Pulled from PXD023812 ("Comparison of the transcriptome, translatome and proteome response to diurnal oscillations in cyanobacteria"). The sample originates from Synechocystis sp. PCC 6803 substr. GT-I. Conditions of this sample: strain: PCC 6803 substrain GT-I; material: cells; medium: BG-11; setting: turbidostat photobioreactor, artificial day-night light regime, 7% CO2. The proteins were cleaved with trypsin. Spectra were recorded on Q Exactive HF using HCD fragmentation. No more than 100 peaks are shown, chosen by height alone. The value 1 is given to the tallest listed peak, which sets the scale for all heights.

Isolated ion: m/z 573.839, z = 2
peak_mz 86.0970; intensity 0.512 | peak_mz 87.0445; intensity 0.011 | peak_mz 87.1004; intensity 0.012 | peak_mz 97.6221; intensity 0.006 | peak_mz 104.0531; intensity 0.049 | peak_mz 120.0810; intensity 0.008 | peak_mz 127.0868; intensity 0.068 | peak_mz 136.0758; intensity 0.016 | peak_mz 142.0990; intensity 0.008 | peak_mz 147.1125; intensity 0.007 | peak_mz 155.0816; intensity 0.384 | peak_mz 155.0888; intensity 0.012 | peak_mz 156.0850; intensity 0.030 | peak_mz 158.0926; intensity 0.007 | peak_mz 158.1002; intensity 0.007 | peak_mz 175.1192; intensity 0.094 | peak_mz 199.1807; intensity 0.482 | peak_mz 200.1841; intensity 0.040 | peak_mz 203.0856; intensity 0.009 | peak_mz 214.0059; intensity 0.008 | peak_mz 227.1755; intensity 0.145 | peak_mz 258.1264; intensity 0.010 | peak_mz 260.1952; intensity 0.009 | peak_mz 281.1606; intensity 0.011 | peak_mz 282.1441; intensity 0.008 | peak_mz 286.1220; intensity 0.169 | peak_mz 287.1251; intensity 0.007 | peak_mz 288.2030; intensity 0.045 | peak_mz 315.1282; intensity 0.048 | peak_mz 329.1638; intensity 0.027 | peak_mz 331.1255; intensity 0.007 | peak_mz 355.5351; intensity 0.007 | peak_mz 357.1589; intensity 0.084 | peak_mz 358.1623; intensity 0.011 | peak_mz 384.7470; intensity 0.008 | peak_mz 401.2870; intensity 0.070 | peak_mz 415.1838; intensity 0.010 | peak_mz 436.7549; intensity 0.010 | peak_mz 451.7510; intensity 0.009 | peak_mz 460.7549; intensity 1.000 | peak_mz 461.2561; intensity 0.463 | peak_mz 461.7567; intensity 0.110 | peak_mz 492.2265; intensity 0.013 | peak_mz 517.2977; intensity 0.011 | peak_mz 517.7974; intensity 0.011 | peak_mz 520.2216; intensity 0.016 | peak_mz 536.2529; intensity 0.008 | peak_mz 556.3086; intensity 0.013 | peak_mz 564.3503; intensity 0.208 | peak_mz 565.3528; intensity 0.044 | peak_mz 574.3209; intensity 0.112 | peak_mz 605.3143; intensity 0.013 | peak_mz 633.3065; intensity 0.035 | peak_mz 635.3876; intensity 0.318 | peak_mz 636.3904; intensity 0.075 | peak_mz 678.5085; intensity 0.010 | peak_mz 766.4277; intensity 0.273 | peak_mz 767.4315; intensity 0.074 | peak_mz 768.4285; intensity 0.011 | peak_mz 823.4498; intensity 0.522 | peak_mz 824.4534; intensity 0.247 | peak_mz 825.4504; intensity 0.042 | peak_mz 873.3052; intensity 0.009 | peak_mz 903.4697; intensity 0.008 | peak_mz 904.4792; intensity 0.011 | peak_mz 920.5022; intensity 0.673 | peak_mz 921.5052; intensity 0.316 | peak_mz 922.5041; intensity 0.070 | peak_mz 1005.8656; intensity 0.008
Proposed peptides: {"LLPGMAYLIR": "99%"}
PTMs: none
Cleavages seen: 9 of 9
Protein's organism: Synechocystis sp.
Observed mass: 1145.663 Da
Order not fixed by the main ion series: none
Explained peaks:
175.1192	y1
288.2030	y2
401.2870	y3
564.3503	y4
635.3876	y5
766.4277	y6
823.4498	y7
920.5022	y8
460.7549	y8^2
517.2977	y9^2
227.1755	b2
158.0926	y1-NH3
903.4697	y8-NH3
199.1807	a2
127.0868	int PG-CO
155.0816	int PG
203.0856	int MA
286.1220	int PGM
357.1589	int PGMA
520.2216	int PGMAY
633.3065	int PGMAYL
86.0970	imm. L/I
104.0531	imm. M
136.0758	imm. Y
87.1004	imm. L/I 13C
156.0850	int PG 13C
200.1841	a2 13C
287.1251	int PGM 13C
358.1623	int PGMA 13C
461.2561	y8^2 13C
461.7567	y8^2 13C2
517.7974	y9^2 13C
565.3528	y4 13C
636.3904	y5 13C
767.4315	y6 13C
768.4285	y6 13C2
824.4534	y7 13C
825.4504	y7 13C2
921.5052	y8 13C
922.5041	y8 13C2